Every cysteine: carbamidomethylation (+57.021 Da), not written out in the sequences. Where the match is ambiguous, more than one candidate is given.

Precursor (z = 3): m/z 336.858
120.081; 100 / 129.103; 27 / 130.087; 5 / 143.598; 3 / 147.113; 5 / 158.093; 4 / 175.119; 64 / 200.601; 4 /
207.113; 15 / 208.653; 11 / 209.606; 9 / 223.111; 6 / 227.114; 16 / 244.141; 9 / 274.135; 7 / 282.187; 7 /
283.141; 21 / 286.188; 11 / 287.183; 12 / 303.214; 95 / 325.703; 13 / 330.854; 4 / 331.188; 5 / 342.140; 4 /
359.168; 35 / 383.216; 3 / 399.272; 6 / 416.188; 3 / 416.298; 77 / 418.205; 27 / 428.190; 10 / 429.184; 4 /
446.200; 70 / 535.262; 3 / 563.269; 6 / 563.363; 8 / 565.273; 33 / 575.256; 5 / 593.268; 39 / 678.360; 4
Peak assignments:
- 175.119: y_1 +R
- 303.214: y_2 +K
- 416.298: y_3 +L
- 208.653: y_3²⁺
- 563.363: y_4 +F
- 282.187: y_4²⁺
- 325.703: y_5²⁺ +S
- 383.216: y_6²⁺ +D
- 244.141: b_2 +SR
- 359.168: b_3 +D
- 446.200: b_4 +S
- 593.268: b_5 +F
- 158.093: y_1-NH3
- 286.188: y_2-NH3
- 143.598: y_2-NH3²⁺
- 399.272: y_3-NH3
- 227.114: b_2-NH3
- 342.140: b_3-NH3
- 428.190: b_4-H2O
- 575.256: b_5-H2O
- 418.205: a_4
- 565.273: a_5
- 330.854: precursor-H2O³⁺
- 120.081: immonium F
- 331.188: precursor-H2O³⁺ M+1
Candidate peptides:
- SRDSFLKR, probability 0.99
PTMs: none
Chemical formula: C43H73N15O13
Matched intensity: 83%
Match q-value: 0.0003
Neutral mass: 1007.552 Da

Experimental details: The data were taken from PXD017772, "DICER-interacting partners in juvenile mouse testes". This sample is of Mus musculus origin. The study asks which proteins interact with the endonuclease DICER in male germ cells, as part of work on DICER's role in processing pericentric major satellite repeat transcripts during spermatogenesis. DICER was immunoprecipitated from juvenile mouse testis lysate in two replicates and compared with a rabbit IgG control immunoprecipitation. Sample conditions: material: testis lysate; time: 17-18 days postpartum; treatment: anti-DICER immunoprecipitation; extract: immunoprecipitate, on-bead trypsin digest. Peptides were generated by digestion with trypsin. The instrument was Q Exactive HF-X, and the fragmentation method was HCD.